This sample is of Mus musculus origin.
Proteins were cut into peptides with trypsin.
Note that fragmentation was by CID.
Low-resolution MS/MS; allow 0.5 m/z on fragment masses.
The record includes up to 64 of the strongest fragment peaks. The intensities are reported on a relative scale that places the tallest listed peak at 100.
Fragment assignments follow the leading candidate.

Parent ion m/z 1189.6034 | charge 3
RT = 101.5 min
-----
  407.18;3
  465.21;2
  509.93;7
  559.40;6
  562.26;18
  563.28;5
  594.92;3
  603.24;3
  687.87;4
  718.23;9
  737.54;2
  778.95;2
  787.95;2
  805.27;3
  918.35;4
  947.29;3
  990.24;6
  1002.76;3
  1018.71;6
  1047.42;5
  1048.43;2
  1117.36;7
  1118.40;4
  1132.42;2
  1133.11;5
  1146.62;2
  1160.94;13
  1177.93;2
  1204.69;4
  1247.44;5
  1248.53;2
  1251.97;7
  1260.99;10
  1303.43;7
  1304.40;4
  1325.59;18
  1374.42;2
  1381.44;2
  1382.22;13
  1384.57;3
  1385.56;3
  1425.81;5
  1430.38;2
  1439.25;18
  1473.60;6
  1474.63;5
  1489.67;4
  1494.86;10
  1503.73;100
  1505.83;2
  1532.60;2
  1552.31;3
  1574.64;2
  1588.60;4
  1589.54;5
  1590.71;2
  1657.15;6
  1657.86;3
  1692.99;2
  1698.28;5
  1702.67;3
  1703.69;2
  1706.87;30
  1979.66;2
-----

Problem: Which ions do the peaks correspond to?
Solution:
y4: 465.21
y5: 562.26
y5 isotope: 563.28
b5: 603.24
b6: 718.23
y7: 805.27
y8: 918.35
b8: 947.29
b10: 1117.36
b10 isotope: 1118.40
y20++: 1132.42
b21++: 1160.94
y11: 1247.44
y11 isotope: 1248.53
b23++: 1260.99
b12: 1303.43
b12 isotope: 1304.40
b24++: 1325.59
y12: 1384.57
y12 isotope: 1385.56
b14: 1473.60
b14 isotope: 1474.63
b27++: 1503.73
b15: 1574.64
y14: 1588.60
y14 isotope: 1589.54

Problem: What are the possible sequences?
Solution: [TMT6plex]-SGSAADTQAVADAVTYQLGFHSIELNEPPLVH
Conf.: almost certain, 99%